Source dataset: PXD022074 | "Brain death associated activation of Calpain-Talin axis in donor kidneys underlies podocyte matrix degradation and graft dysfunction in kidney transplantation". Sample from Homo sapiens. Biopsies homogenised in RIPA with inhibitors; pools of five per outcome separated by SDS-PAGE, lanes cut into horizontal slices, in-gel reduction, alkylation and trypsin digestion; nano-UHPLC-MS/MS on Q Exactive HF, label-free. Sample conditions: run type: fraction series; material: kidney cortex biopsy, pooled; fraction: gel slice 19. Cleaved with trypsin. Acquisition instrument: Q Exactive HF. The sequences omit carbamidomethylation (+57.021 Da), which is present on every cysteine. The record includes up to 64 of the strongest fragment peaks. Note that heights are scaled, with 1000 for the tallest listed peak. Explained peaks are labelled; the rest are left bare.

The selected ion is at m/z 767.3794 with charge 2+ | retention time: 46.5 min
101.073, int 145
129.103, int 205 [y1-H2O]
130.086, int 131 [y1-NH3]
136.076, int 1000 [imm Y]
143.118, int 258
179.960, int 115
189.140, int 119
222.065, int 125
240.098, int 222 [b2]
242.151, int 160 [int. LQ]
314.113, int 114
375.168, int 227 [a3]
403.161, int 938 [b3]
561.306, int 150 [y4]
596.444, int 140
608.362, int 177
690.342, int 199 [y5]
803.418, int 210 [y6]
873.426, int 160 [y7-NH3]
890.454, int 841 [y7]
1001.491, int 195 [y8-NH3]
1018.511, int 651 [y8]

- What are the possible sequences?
  (-17.03)-QQYLQSIEEREK
Assignment confidence: 99%
Runners-up: -